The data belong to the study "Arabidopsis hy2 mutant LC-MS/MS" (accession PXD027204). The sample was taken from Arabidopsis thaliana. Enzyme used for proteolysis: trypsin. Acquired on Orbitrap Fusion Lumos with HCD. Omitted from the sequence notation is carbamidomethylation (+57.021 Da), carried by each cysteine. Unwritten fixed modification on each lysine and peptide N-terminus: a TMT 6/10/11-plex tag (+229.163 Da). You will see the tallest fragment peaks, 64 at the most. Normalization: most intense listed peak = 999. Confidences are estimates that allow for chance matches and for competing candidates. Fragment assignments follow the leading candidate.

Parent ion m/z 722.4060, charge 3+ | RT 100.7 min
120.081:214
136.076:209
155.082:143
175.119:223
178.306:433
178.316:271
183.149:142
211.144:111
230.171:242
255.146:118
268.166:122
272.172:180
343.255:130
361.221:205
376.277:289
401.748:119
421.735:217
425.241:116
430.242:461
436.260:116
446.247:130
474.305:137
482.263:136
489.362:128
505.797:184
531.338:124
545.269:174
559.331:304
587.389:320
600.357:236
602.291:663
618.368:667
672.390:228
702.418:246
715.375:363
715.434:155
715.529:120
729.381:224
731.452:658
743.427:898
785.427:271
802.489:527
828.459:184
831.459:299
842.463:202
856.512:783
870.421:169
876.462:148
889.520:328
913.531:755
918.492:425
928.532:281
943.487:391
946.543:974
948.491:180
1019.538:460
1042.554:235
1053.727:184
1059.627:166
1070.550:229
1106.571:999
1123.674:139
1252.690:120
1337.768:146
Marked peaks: 175.119: y1 +R, 361.221: y3 +SV, 474.305: y4 +L, 587.389: y5 +L, 702.418: y6 +D, 831.459: y7 +E, 918.492: y8 +S, 1019.538: y9 +T, 1106.571: y10 +S, 343.255: b1 +L, 531.338: b3 +ST, 618.368: b4 +S, 731.452: b5 +I, 802.489: b6 +A, 889.520: b7 +S, 946.543: b8 +G, 1059.627: b9 +I, 600.357: b4-18, 928.532: b8-18, 230.171: whole tag
Top candidate: LSTSIASGISTSEDLLSVR (probable)
Precursor mass error: +7.9 ppm; Explained intensity: 41%; Backbone bonds with an ion: 16 of 18; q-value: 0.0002; Taxon: Arabidopsis thaliana; Order not fixed by the main ion series: S2-T3, S17-V18